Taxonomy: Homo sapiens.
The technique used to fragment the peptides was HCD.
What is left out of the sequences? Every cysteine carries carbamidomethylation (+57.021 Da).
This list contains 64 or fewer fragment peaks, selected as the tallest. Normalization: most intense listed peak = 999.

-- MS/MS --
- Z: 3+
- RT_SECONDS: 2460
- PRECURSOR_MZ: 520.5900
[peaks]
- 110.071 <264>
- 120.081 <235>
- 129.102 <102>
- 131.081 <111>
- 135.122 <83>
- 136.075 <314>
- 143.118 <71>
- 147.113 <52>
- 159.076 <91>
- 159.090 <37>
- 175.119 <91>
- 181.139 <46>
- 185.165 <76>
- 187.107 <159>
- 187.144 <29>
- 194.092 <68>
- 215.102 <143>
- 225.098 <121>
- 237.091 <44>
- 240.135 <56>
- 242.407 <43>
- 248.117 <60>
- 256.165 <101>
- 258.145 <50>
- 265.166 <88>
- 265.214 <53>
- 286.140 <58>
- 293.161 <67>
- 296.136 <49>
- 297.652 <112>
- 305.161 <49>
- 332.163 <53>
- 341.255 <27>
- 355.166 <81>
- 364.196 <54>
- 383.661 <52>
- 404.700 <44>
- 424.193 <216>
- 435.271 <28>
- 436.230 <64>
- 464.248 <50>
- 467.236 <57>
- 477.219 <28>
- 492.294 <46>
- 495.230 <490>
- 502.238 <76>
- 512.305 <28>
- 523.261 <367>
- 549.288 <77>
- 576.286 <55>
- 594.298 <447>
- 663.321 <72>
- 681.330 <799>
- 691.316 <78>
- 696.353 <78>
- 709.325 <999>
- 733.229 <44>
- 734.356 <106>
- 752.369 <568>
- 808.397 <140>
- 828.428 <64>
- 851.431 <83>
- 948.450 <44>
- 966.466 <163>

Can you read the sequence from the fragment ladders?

With a charge of 3+, the precursor at m/z 520.5900 amounts to 1558.748 Da as a neutral molecule.

y-ion series, C-terminus onward, starting at 19.018 (water plus a proton):
y1 175.119: +156.101 = R
y3 436.230: +261.111 = a gap that may be F + N (this step gives no order)
y4 523.261: +87.031 = S
y6 681.330: +158.069 = a gap that may be A + S, or G + T (this step gives no order)
y7 752.369: +71.039 = A
y8 851.431: +99.062 = V
Intact peptide (MH+) less the final y ion: 708.32 = an unassigned stretch

Here is the b series, read from the N-terminus and starting from a proton (1.007):
b2 225.098: +224.091 = a gap that may be H + S (this step gives no order)
b3 296.136: +71.038 = A
b4 424.193: +128.057 = Q
b5 495.230: +71.037 = A
b6 594.298: +99.068 = V
b7 709.325: +115.027 = D
b8 808.397: +99.072 = V
b10 966.466: +158.069 = a gap that may be A + S, or G + T (this step gives no order)

Given the precursor mass, the b ion at 966.466 and the y ion at 681.330 break bonds that are 87.03 apart: S
Given the precursor mass, the b ion at 966.466 and the y ion at 523.261 break bonds that are 71.04 apart: A

Result: <gap 224.091>AQAVDVASAS<gap 261.111>R, incomplete where a mass is shown.

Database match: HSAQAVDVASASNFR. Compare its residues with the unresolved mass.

The gap of 224.091 is HS, calculated 224.091.
The gap of 261.111 is NF, calculated 261.111.
Its calculated mass is 1558.749 Da, and the precursor gives 1558.748.

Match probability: 0.99
Matched peaks: 175.119 y1, 436.230 y3, 523.261 y4, 681.330 y6, 752.369 y7, 851.431 y8, 225.098 b2, 296.136 b3, 424.193 b4, 495.230 b5, 248.117 b5 2+, 594.298 b6, 297.652 b6 2+, 709.325 b7, 355.166 b7 2+, 808.397 b8, 404.700 b8 2+, 966.466 b10, 305.161 y2-NH3, 663.321 y6-H2O, 332.163 y6-H2O 2+, 734.356 y7-H2O, 477.219 b5-H2O, 576.286 b6-H2O, 691.316 b7-H2O, 948.450 b10-H2O, 467.236 a5, 131.081 int(SA-CO), 159.076 int(SA), 187.107 int(VD-CO), 215.102 int(VD), 240.135 int(VAS-H2O), 258.145 int(VAS), 286.140 int(AVD), 110.071 Imm-H, 120.081 Imm-F